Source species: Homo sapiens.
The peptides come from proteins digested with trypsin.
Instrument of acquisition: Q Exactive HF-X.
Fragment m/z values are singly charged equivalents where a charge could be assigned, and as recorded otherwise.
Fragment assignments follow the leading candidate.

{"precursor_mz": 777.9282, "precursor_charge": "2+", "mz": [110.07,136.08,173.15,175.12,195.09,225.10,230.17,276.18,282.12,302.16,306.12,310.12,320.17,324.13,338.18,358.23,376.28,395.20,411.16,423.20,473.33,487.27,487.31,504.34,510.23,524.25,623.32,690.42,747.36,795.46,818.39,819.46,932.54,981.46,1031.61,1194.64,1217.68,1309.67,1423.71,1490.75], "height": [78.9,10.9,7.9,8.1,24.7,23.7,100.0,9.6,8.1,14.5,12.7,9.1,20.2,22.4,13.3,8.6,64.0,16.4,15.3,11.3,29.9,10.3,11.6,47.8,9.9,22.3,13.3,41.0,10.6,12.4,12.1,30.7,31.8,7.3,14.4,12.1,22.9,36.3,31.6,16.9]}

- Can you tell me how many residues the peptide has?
  Peptide length = 11 residues.

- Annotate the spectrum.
    376.28 y1
  504.34 y2
  690.42 y3
  819.46 y4
  932.54 y5
  1031.61 y6
  1217.68 y8
  338.18 b3
  395.20 b4
  524.25 b5
  623.32 b6
  487.31 y2-NH3
  320.17 b3-H2O
  195.09 int(HG)
  225.10 int(SH)
  282.12 int(SHG)
  306.12 int(HGE-H2O)
  324.13 int(HGE)
  411.16 int(SHGE)
  423.20 int(HGEV)
  110.07 imm. H
  230.17 whole tag

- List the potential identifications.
  ISHGEVLEWQK[TMT6plex]
Confidence: confident
Lower-ranked matches: none

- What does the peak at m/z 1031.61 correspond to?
  m/z 1031.61, ion y6, the last 6 residues (VLEWQK), charge 1+.

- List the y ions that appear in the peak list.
  y1, y2, y3, y4, y5, y6 and y8.

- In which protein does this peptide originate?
  Serrate RNA effector molecule homolog (SRRT, Q9BXP5), residues 654 to 664.